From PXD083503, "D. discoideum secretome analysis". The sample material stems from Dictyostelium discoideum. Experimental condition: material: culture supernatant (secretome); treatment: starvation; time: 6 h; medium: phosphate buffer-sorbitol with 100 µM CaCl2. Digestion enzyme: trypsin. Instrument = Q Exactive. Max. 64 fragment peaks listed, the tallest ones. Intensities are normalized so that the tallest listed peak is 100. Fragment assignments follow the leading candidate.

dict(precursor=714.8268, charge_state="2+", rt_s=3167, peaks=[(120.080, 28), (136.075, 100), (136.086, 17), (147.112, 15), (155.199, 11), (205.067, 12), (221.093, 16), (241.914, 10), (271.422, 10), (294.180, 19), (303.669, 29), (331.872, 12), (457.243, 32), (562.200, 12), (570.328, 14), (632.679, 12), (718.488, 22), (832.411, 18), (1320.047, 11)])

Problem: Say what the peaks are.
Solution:
147.112 → y1 +K
294.180 → y2 +F
457.243 → y3 +Y
570.328 → y4 +I
221.093 → b2 +YG
120.080 → immonium F
136.075 → immonium Y

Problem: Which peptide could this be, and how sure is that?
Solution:
  YGNDFDFIYFK [99%]

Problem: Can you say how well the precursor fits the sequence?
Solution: Taking 714.8272 as the calculated m/z, the error equals -0.5 ppm.

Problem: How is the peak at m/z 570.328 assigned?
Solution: m/z 570.328 is labelled y4, which refers to the last 4 residues (IYFK), charge 1+.

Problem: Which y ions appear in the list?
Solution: y1, y2, y3 and y4.

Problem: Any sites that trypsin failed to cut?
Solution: The peptide contains none.